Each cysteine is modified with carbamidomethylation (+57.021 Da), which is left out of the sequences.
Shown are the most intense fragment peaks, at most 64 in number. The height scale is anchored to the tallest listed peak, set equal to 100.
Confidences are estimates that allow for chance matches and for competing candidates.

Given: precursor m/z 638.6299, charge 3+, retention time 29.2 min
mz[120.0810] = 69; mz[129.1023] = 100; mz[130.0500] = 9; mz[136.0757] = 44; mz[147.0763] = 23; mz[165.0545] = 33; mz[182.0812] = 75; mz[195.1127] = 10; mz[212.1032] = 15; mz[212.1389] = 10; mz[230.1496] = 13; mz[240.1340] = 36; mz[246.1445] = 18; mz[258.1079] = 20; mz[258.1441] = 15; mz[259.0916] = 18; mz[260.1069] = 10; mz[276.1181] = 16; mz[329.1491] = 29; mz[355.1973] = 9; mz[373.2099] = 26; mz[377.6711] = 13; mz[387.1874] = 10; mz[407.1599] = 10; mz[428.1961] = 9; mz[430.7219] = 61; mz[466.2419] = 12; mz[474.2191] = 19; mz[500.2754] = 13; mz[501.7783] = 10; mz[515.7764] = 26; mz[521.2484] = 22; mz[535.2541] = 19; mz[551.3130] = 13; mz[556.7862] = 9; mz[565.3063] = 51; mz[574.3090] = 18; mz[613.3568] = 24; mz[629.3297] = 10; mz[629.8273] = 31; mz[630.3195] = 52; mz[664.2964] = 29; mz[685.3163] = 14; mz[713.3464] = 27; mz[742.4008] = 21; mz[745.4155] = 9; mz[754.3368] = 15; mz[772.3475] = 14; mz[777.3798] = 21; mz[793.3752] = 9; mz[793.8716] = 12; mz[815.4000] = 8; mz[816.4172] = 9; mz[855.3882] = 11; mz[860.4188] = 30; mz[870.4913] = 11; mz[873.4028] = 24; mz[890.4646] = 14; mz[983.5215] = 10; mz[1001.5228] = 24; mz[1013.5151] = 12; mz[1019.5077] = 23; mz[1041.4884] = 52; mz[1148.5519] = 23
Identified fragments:
120.0810,Imm-F
136.0757,Imm-Y
182.0812,y(1)
212.1389,b(2)-H2O
230.1496,b(2)
329.1491,y(2)
355.1973,int. PEK
377.6711,b(7)-H2O 2+
428.1961,b(8)-H2O 2+
474.2191,b(4)
521.2484,y(8) 2+
685.3163,b(6)
713.3464,int. PEKTEQ
754.3368,b(7)-H2O
772.3475,b(7)
793.3752,b(14) 2+
793.8716,b(14) 2+ isotope
815.4000,y(6)
855.3882,b(8)-H2O
873.4028,b(8)
1041.4884,y(8)
Proposed peptide: TKDEPNSTPEKTEQFY
Confidence: 99%
Monoisotopic mass: 1912.8691 Da | Mass error: -0.6 ppm | Share of listed intensity explained: 34% | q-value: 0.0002 | Residues whose order the peaks leave open: T1-K2, D3-E4, P5-N6, P9-E10, K11-Q14

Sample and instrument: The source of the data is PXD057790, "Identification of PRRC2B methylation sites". The sample under study is from Homo sapiens. Recorded for this sample: strain: HEK 293T; extract: chymotrypsin digest. Digestion protease: chymotrypsin. Data were collected with HCD fragmentation on Q Exactive.